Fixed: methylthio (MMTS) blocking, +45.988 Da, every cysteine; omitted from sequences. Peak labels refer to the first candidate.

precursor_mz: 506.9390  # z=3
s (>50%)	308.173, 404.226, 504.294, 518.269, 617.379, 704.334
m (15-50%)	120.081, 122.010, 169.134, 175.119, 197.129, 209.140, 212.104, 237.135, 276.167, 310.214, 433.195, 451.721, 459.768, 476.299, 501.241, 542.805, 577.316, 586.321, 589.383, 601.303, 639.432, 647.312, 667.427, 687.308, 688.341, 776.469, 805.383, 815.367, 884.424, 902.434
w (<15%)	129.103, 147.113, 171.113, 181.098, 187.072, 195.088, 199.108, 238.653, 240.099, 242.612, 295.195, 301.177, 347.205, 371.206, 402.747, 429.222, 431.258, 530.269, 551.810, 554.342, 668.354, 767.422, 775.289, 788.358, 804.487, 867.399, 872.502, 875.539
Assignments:
175.119	y1+ +R
276.167	y2+ +T
347.205	y3+ +A
404.226	y4+ +G
518.269	y5+ +N
647.312	y6+ +E
704.334	y7+ +G
805.383	y8+ +T
902.434	y9+ +P
451.721	y9++
171.113	b2+ +IG
308.173	b3+ +H
504.294	b5+ +PV
617.379	b6+ +L
872.502	b9+ +PTG
501.241	y5-NH3+
687.308	y7-NH3+
788.358	y8-NH3+
884.424	y9-H2O+
476.299	a5+
589.383	a6+
169.134	internal PV-CO
181.098	internal PT-H2O
187.072	internal GE
195.088	internal GH
197.129	internal PV
199.108	internal PT
310.214	internal PVL
Rank 1: IGHPVLPTGENGATR
Estimated confidence: confident, 99%
Calculated monoisotopic mass: 1517.7950 Da
Matched intensity: 60%
Bond coverage: 12 of 14
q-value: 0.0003
Observed mass: 1517.795 Da

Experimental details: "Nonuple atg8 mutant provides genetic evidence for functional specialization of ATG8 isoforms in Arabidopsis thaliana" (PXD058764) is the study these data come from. Organism: Arabidopsis thaliana. The study tests whether the nine ATG8 isoforms of Arabidopsis thaliana have specialised functions, using a nonuple atg8 mutant complemented with single isoforms. Proximity labelling proteomics (TurboID fused to ATG8A or ATG8H, with TurboID alone as control) in seedlings under nitrogen starvation or control medium identifies isoform-specific interactors. Conditions of this sample: strain: Col-0; material: seedlings, 7-day-old; extract: streptavidin pull-down of biotinylated proteins, on-bead trypsin digest. The sample was digested using trypsin. Fragment spectra were generated by HCD and measured on Orbitrap Exploris 480.